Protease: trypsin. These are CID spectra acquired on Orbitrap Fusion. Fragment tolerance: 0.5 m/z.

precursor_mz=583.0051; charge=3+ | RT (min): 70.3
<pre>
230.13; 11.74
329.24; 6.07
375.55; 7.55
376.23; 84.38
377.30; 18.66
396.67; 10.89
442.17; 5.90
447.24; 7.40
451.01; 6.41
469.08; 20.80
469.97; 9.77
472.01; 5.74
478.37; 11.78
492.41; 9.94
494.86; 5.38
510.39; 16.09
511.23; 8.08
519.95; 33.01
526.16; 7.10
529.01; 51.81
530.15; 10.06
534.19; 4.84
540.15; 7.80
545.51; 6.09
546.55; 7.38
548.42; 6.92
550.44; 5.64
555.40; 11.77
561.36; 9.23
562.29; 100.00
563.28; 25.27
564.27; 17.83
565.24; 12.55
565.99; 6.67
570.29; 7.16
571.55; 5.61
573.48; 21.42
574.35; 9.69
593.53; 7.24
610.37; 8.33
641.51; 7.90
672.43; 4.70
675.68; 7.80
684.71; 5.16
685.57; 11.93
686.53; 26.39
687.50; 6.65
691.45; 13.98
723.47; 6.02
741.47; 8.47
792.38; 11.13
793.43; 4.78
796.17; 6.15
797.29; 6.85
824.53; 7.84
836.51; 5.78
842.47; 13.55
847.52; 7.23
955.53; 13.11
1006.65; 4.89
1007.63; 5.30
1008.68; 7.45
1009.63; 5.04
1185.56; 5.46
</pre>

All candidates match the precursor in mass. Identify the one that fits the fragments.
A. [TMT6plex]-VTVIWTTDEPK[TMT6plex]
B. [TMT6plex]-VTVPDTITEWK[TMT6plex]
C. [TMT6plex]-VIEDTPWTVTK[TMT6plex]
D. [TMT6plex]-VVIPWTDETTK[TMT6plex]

Option B. Matched fragment ions of the b and y series: 3 for A, 13 for B, 5 for C and 4 for D.

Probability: 99%
Labelled peaks:
| m/z | ion |
|---|---|
| 329.24 | b1+ |
| 376.23 | y1+ |
| 377.30 | y1+ 13C |
| 396.67 | y4++ |
| 478.37 | b7++ |
| 519.95 | b8-H2O++ |
| 529.01 | b8++ |
| 561.36 | y7++ |
| 562.29 | y2+ |
| 563.28 | y2+ 13C |
| 593.53 | b9++ |
| 686.53 | b10++ |
| 691.45 | y3+ |
| 723.47 | b5-H2O+ |
| 741.47 | b5+ |
| 792.38 | y4+ |
| 793.43 | y4+ 13C |
| 824.53 | b6-H2O+ |
| 842.47 | b6+ |
| 955.53 | b7+ |
| 1006.65 | y6+ |
| 1185.56 | b9+ |